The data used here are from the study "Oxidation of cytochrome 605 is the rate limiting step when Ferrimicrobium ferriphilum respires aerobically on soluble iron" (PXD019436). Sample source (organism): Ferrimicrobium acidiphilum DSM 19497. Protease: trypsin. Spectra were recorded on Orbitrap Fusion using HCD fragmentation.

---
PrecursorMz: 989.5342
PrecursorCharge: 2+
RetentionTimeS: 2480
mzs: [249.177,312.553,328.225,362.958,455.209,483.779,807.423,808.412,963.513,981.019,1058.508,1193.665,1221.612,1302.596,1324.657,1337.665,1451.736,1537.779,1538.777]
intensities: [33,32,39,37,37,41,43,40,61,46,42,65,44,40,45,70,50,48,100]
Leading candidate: LITLSNGSTQVAEQLFTR
Confidence: uncertain
Observed mass: 1977.054 Da
Labelled peaks: 1538.777 b15-NH3 | 963.513 y8 | 1537.779 y14 | 981.019 prec-NH3++ | 328.225 b3